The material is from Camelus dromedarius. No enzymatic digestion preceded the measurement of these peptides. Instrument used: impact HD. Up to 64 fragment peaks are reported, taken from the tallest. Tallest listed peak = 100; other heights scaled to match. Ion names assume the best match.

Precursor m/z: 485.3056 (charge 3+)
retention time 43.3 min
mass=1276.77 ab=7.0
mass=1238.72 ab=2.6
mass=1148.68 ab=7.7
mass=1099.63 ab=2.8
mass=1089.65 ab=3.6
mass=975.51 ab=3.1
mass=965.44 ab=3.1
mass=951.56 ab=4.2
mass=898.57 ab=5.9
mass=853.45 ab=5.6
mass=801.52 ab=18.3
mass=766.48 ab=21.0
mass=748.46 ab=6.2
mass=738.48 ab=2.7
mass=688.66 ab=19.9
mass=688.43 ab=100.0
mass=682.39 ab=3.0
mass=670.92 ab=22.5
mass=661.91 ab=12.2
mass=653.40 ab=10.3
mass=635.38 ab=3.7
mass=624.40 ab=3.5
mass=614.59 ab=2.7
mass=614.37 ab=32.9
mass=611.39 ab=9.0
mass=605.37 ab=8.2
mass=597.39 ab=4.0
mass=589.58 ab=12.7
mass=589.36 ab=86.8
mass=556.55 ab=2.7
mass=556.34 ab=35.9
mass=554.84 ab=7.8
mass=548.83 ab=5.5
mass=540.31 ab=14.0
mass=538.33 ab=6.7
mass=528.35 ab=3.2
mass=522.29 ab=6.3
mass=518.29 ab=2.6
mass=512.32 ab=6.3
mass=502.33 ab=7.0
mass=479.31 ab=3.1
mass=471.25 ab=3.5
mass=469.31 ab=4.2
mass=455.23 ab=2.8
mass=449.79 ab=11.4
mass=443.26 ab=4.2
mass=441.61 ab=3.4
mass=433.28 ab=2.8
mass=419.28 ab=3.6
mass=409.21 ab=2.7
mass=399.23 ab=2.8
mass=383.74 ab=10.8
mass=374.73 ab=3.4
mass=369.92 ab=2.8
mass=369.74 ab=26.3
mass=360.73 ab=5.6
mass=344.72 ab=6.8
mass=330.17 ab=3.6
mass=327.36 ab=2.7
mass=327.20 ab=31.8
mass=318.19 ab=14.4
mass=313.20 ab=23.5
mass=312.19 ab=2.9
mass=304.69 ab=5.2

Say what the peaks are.
y4 502.33 | y5 +S 589.36 | y6 +V 688.43 | y6++ 344.72 | y7 +L 801.52 | y8 +P 898.57 | y8++ 449.79 | y10 +NS 1099.63 | y11++ +K 614.37 | y12++ +L 670.92 | b4 469.31 | b5 +S 556.34 | b6 +P 653.40 | b6++ 327.20 | b7 +L 766.48 | b7++ 383.74 | b8++ +V 433.28 | b10++ +SR 554.84 | b11++ +L 611.39 | b12++ +T 661.91 | y11-H2O++ 605.37 | b5-H2O 538.33 | b6-H2O 635.38 | b6-H2O++ 318.19 | b7-H2O 748.46 | b7-H2O++ 374.73 | a5 528.35 | a7 738.48 | precursor-H2O+++ 479.31 | internal KNS 330.17 | internal LKNS 443.26

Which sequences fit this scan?
LLKNSPLVSRLTL
Estimated confidence: confident